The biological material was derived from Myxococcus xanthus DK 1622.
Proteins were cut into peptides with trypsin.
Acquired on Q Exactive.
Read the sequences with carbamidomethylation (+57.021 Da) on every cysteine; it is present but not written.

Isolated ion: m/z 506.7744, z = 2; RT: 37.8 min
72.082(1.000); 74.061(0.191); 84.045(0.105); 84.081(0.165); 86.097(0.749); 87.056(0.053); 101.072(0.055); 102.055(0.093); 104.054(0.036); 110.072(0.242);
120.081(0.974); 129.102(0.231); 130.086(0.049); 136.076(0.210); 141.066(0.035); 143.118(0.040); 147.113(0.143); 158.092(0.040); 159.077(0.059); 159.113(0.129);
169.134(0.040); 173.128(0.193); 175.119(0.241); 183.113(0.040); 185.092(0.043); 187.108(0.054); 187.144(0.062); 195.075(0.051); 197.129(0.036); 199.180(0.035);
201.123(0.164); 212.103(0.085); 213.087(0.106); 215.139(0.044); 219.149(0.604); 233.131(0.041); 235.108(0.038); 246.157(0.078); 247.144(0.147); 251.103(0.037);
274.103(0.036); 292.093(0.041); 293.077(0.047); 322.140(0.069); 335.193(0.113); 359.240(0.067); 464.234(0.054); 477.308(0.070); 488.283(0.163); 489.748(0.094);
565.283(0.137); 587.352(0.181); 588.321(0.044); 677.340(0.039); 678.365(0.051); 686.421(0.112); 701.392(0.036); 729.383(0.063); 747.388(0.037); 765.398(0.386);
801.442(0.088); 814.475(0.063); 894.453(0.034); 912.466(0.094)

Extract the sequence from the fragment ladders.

The uncharged mass of the precursor at m/z 506.7744 (2+) is 1011.534 Da.

From the C-terminus, the y series, with water plus one proton (19.018) as its origin:
y1 175.119: +156.101 = R
y2 246.157: +71.038 = A
y3 359.240: +113.083 = L/I
y4 488.283: +129.043 = E
y5 587.352: +99.069 = V
y6 686.421: +99.069 = V
y7 801.442: +115.021 = D
From the final y ion to the whole peptide (MH+): 211.10 = maybe N + P; order not shown

So far the sequence reads (211.10 Da)DVVELAR, with masses in place of the unread parts. L stands for leucine or isoleucine, which have the same mass.

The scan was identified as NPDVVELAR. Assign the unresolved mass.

NP accounts for the 211.10 gap (calc. 211.096).
The whole peptide comes to 1011.535 Da, against 1011.534 measured.

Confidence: 99%
Identified fragments:
immonium V	72.082
immonium E-H2O	84.045
immonium L/I	86.097
a1	87.056
immonium E	102.055
y1-NH3	158.092
y1	175.119
b2-NH3	195.075
b2	212.103
y2	246.157
y3	359.240
y4	488.283
y5	587.352
y6	686.421
y7	801.442
Probable co-eluting peptide: VFSLTESTK, 2+, precursor 506.27. Ions: y1 147.113, b2 247.144, y3 335.193, y4 464.234, y5 565.283, y6 678.365, y7 765.398, y8 912.466